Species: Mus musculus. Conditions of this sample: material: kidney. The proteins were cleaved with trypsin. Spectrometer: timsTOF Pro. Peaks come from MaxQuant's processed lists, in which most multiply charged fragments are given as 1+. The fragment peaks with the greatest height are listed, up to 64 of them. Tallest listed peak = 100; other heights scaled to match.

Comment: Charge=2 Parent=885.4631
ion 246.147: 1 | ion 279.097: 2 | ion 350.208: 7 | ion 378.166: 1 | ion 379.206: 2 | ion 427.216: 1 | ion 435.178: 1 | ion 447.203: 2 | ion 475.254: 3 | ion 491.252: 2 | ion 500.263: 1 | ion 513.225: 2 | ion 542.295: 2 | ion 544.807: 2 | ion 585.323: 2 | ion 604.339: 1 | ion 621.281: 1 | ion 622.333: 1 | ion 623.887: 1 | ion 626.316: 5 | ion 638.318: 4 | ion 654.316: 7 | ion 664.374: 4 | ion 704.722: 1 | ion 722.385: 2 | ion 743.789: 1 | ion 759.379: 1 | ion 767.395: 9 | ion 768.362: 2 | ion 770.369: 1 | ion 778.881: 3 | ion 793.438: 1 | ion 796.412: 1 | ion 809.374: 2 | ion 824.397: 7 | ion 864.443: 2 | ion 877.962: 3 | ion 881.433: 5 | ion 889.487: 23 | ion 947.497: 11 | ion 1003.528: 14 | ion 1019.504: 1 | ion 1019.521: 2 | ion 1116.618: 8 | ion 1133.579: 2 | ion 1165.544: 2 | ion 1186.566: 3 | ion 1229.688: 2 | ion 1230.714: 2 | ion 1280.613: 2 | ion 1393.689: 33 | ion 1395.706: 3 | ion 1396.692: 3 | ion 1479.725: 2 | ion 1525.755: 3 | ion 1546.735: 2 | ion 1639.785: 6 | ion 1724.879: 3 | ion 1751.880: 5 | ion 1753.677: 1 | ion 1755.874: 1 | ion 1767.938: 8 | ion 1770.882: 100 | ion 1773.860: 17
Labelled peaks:
279.097,b2
378.166,b3
491.252,int DVYL
626.316,a5
654.316,b5
664.374,y5
767.395,b6
881.433,b7
889.487,y7
1003.528,y8
1116.618,y9
1229.688,y10
Ranked matches:
  YDVYLINPQGK(+86.04)AFR: probable
Modified residues: hydroxyisobutyrylation on K11; Chemical formula: C83H124N20O23; Theoretical neutral mass: 1768.9148 Da; Bond coverage: 7 of 13; From protein: Methyl-CpG-binding protein 2 (Mecp2, Q9Z2D6); Position in protein: 120-133; Organism: Mus musculus; Precursor neutral mass: 1768.912 Da; Order taken from the database: Y1-D2, P8-Q9, G10-R14